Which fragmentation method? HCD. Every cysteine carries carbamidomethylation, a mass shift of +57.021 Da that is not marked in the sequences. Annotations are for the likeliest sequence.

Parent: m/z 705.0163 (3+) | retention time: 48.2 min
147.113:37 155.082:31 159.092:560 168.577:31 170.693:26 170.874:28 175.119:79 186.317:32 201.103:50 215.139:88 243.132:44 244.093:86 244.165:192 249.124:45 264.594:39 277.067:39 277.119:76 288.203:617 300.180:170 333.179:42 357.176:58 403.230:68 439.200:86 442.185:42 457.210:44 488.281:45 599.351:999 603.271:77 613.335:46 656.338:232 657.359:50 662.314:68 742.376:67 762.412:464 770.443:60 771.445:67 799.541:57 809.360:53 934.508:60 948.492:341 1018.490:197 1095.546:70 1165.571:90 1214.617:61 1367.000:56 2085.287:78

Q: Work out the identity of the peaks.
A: y1 (175.119); y2 (288.203); y3 (403.230); y5 (599.351); y5^2 (300.180); y6 (762.412); y7 (948.492); y8 (1095.546); b2 (244.093); b3 (357.176); b5 (613.335); b6 (742.376); b8 (1018.490); b9 (1165.571); int EF-28 (249.124); int EF (277.119); W immonium (159.092)

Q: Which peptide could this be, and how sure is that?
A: {"DQLKQEFEFWYPVDLR": 0.99}

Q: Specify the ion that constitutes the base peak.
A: The ion observed at m/z 599.351 is y5. It represents the last 5 residues (PVDLR), charge 1+.